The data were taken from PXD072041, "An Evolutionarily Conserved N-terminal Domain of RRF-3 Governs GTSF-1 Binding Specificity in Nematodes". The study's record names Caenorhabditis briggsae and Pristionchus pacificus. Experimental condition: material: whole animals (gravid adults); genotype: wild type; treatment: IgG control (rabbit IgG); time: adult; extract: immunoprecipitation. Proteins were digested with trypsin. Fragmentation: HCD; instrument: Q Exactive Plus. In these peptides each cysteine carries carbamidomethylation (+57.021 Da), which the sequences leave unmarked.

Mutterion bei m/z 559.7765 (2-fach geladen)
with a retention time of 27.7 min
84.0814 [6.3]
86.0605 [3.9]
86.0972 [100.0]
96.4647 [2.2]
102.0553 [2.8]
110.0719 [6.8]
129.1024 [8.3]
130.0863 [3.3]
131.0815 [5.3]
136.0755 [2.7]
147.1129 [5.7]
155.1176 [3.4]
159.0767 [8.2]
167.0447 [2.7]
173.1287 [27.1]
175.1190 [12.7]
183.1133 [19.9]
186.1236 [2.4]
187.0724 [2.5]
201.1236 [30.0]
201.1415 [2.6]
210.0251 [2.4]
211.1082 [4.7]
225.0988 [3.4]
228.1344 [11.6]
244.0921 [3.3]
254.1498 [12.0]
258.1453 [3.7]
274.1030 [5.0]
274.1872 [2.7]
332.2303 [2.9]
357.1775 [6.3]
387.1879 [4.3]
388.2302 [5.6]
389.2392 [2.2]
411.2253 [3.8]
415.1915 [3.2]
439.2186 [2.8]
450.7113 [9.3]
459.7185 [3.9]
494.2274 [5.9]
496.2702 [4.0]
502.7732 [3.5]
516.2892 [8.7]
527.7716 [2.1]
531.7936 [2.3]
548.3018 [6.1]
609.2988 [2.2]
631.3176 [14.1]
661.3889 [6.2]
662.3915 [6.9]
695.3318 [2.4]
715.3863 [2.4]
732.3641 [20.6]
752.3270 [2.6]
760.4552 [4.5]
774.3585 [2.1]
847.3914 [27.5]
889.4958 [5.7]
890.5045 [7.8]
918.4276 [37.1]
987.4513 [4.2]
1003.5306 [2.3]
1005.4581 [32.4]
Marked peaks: imm L/I = 86.10, internal-SA-28 = 131.08, internal-SA = 159.08, a2 = 173.13, y1 = 175.12, b2-18 = 183.11, internal-AD = 187.07, b2 = 201.12, internal-DQ = 244.09, b3-18 = 254.15, internal-SAD = 274.10, y2 = 274.19, b4 = 387.19, y3 = 388.23, y7-18^2 = 415.19, y8-18^2 = 450.71, y8^2 = 459.72, y9-18^2 = 494.23, y4 = 516.29, y5 = 631.32, y6 = 732.36, y7 = 847.39, y8 = 918.43, y9-18 = 987.45, y9 = 1005.46
Leading candidate: LSADTDQNVR
ID confidence: high, 99%
PTMs: none
Chemical formula: C44H75N15O19
Monoisotopic mass: 1117.5364 Da
Backbone bonds with an ion: 9 of 9
Residues the ladder does not order: none
Likely also present: LNEVISEGKK, 2+, precursor 558.82. Ions: y1 = 147.11, b2 = 228.13, y3 = 332.23, b3 = 357.18, y5 = 548.30, y6 = 661.39, y7 = 760.46, y8 = 889.50